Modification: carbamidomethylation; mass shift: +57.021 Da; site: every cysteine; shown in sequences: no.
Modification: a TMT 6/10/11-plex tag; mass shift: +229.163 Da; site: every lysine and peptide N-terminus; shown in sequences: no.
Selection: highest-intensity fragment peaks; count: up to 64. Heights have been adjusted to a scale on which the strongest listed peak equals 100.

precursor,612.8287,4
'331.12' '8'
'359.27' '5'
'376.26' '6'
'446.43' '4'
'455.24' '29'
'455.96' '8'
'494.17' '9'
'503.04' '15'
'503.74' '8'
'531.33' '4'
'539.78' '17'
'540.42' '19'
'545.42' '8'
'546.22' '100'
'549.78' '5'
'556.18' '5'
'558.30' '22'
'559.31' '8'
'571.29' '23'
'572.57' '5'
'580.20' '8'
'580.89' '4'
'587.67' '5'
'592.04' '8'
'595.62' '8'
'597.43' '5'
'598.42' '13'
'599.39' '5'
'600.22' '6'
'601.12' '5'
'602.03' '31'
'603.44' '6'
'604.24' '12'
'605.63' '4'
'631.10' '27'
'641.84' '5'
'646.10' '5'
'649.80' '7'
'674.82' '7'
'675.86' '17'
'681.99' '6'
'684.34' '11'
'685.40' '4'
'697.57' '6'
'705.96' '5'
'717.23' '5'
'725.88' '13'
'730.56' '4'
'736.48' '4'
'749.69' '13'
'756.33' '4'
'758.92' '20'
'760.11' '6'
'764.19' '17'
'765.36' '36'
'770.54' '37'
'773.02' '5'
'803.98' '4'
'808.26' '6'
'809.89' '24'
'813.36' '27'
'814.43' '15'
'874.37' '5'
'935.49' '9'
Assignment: EIVIEERPSQELTDLNGVR with a sodium ion in place of a proton (+21.982 Da); the site is not settled [90%]
From protein: Methylthioribose-1-phosphate isomerase (Mri1, Q9CQT1)
Protein's organism: Mus musculus
Neutral mass: 2447.286 Da
Peaks accounted for:
m/z 558.30: y5
m/z 675.86: y12++
m/z 503.04: y13+++
m/z 546.22: y14+++
m/z 359.27: b1
m/z 571.29: b3
m/z 684.34: b4
m/z 813.36: b5
m/z 598.42: b8++
m/z 641.84: b9++
m/z 705.96: b10++
m/z 770.54: b11++
m/z 455.24: y8++ or b2-NH3
m/z 559.31: y5 isotope
m/z 685.40: b4 isotope
m/z 814.43: b5 isotope

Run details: The study's record names Homo sapiens and Mus musculus. The study asks how the CTLH (GID) ubiquitin ligase complex, directed by YPEL5, eliminates RNA-regulatory proteins during late erythropoiesis. These runs are the 12 basic reversed-phase fractions of one TMT-multiplexed proteomics experiment on sorted blood reticulocytes, apparently comparing mice deficient in UBE2H or MAEA (CTLH pathway components) with controls. Experimental condition: material: sorted blood reticulocytes; method: TMT multiplexed, SPS-MS3 with FAIMS; fraction: BPRP fraction 07. Proteins were digested with trypsin. The spectra were recorded with CID fragmentation. Fragment masses are of low resolution, good to about 0.5 m/z.